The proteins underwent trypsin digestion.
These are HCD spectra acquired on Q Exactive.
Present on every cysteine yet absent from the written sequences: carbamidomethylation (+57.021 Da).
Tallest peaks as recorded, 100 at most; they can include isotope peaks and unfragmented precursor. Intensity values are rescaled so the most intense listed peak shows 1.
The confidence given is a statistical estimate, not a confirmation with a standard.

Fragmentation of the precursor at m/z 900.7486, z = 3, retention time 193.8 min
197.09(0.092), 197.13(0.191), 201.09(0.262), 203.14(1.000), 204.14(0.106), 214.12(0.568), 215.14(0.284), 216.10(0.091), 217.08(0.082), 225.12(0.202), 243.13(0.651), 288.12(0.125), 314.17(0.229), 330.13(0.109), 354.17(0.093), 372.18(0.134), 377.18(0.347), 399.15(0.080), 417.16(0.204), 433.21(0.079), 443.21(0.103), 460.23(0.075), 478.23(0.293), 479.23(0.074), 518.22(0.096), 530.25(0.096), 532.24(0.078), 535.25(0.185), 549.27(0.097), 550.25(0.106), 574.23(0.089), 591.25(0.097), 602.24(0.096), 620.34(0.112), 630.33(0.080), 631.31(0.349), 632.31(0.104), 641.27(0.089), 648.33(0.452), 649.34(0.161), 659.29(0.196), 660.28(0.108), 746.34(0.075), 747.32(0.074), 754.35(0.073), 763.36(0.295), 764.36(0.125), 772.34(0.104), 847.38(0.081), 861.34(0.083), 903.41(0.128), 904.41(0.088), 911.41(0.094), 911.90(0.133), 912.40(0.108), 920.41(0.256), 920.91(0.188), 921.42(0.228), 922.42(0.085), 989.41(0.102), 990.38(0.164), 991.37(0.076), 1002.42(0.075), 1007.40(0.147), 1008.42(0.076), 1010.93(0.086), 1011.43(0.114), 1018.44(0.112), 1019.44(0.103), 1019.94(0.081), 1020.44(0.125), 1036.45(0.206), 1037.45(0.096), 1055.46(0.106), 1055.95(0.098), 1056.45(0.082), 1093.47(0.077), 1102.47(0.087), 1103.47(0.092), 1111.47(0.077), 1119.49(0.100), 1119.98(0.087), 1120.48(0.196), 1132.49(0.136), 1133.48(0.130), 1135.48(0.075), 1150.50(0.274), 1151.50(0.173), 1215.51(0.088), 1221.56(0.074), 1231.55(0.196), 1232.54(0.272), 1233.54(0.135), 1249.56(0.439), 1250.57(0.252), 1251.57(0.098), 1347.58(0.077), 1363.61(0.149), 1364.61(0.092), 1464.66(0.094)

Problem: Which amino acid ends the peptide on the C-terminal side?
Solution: Alanine (A).

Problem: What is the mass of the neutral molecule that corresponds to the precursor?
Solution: Applying (m/z − 1.00728) × 3 yields 2699.224 Da.

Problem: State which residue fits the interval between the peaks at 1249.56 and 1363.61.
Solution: The two peaks differ by 114.05; this matches asparagine (N), residue mass 114.04.

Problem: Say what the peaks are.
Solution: 203.14 y2, 214.12 b2, 377.18 b3, 478.23 b4, 535.25 b5, 648.33 b6, 763.36 b7, 1036.45 b10, 1093.47 b11, 1150.50 b12, 1249.56 b13, 1363.61 b14, 1464.66 b15, 314.17 y3-H2O, 197.09 b2-NH3, 518.22 b5-NH3, 630.33 b6-H2O, 631.31 b6-NH3, 746.34 b7-NH3, 1018.44 b10-H2O, 1132.49 b12-H2O, 1231.55 b13-H2O, 1232.54 b13-NH3, 620.34 a6, 201.09 internal-EA, 215.14 internal-EL-CO, 216.10 internal-NT, 217.08 internal-TD, 225.12 internal-EL-H2O, 243.13 internal-EL, 288.12 internal-SEA, 330.13 internal-EAE, 354.17 internal-ELE-H2O, 372.18 internal-ELE, 417.16 internal-SEAE, 443.21 internal-EAEL, 204.14 y2 isotope, 479.23 b4 isotope, 632.31 b6-NH3 isotope, 649.34 b6 isotope, 1019.44 b10-H2O isotope, 1020.44 b10-H2O 2nd isotope, 1037.45 b10 isotope, 1151.50 b12 isotope, 1233.54 b13-NH3 isotope, 1250.57 b13 isotope, 1251.57 b13 2nd isotope, 1364.61 b14 isotope

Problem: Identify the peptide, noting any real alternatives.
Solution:
* VNYTGIDGTDGGVNTNNFSEAELELA (prob. 95%)

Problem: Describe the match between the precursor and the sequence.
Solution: Error +1.5 ppm vs. calculated m/z 900.7472.

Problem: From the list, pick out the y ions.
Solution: y2.

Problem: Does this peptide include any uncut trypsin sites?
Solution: No missed sites.

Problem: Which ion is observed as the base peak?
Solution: The peak at m/z 203.14 comes from y2, that is, the last 2 residues (LA), charge 1+.